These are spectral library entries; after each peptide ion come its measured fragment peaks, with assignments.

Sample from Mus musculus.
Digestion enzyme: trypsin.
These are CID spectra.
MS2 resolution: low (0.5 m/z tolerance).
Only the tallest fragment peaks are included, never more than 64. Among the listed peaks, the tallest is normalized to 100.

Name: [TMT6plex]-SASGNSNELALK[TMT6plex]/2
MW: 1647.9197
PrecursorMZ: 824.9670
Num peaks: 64
289.27 2 a1+
317.23 4 b1+
360.20 2
376.27 21 y1+
377.07 1 y1+ M+1
388.19 5 b2+
475.18 5 b3+
488.39 2
489.28 19 y2+
490.25 2 y2+ M+1
532.28 3 b4+
549.28 1
560.29 21 y3+
561.21 2 y3+ M+1
646.23 8 b5+
647.07 2 b5+ M+1
673.39 16 y4+
674.41 2 y4+ M+1
710.29 2
733.22 6 b6+
746.02 5
747.04 5
784.17 1
792.35 2
797.88 2
801.04 2
802.28 11 y5+
803.64 2
807.22 10
809.85 7
815.31 2
816.25 100 precursor-H2O++
847.30 5 b7+
916.52 5 y6+
948.29 1
976.45 22 b8+
1003.47 8 y7+
1004.25 2
1071.95 2
1089.40 19 b9+
1090.41 2 b9+ M+1
1117.49 3 y8+
1118.28 2
1160.58 29 b10+
1174.50 10 y9+
1245.32 1
1261.55 9 y10+
1262.48 3 y10+ M+1
1273.69 28 b11+
1291.64 3
1332.84 11 y11+
1401.54 2
1402.65 2
1419.59 7
1420.66 2
1473.52 2
1474.66 2
1476.68 2
1490.62 9
1491.66 15
1492.76 10
1493.72 9
1494.68 13
1495.67 3
Estimated probability: 99%

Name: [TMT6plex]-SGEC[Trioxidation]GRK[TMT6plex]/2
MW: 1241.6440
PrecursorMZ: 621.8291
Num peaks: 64
230.15 21
231.19 6
289.20 4 a1+
317.14 13 b1+
318.04 4
374.18 5 b2+
376.28 49 y1+
377.22 28
475.20 5 a3+
503.18 67 b3+
504.18 39
507.69 3
515.31 5 y2-NH3+
516.20 6
528.15 4
532.38 8 y2+
533.30 4
543.22 4
544.21 11
545.19 7
546.08 21
547.16 18
548.09 4
554.84 4
558.30 7
563.70 6
569.61 6
572.27 36 y3-NH3+
573.13 19
578.01 4
581.17 45
589.22 12 y3+
590.20 20
592.22 9
600.39 5
601.35 16
604.40 40
607.00 4
613.29 100
629.08 6
630.05 8
654.12 3 b4+
655.14 4
711.09 5 b5+
711.93 5
740.10 32 y4+
741.14 50
851.14 9
867.03 10
868.04 25
868.94 5
885.10 4
886.14 8
926.21 5
927.16 15
1013.20 4
1014.20 16
1069.93 4
1071.27 5
1085.20 21
1086.22 25
1087.18 19
1088.14 48
1089.20 22
Estimated probability: 90%